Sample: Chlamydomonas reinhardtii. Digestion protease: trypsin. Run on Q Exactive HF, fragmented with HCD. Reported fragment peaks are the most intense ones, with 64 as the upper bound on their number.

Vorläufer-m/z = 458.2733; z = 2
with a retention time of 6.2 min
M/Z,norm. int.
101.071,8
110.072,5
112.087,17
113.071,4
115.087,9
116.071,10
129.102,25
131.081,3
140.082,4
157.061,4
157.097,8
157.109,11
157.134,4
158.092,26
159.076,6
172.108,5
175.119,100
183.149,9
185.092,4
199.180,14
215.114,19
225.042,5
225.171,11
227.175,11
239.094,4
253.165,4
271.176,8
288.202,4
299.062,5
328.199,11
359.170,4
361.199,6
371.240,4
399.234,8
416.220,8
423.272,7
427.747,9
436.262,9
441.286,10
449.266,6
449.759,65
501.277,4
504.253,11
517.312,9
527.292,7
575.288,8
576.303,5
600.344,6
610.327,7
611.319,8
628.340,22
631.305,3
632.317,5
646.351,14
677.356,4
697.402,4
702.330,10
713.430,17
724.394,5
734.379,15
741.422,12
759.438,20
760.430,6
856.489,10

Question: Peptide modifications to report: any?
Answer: No reportable modification.

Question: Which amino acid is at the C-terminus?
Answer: R = arginine.

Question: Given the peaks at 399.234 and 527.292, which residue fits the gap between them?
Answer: Difference 128.058, in line with glutamine (Q) (residue mass 128.059).

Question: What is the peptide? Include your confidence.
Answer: RIEQTLR
Posterior probability: 0.99

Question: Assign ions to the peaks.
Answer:
- 175.119: y1
- 288.202: y2
- 517.312: y4
- 646.351: y5
- 759.438: y6
- 399.234: b3
- 527.292: b4
- 628.340: b5
- 741.422: b6
- 157.109: y1-H2O
- 158.092: y1-NH3
- 271.176: y2-NH3
- 253.165: b2-NH3
- 610.327: b5-H2O
- 611.319: b5-NH3
- 724.394: b6-NH3
- 371.240: a3
- 600.344: a5
- 713.430: a6
- 449.266: precursor-H2O++
- 449.759: precursor-NH3++
- 101.071: imm Q
- 112.087: imm R-NH3

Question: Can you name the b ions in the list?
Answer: b3, b4, b5 and b6.

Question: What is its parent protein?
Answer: CCDC113/CCDC96 coiled-coil domain-containing protein (CHLRE_03g160050v5, A0A2K3DWC0), residues 306 to 312.

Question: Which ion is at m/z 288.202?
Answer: Peak m/z 288.202 -> y2: the last 2 residues (LR), charge 1+.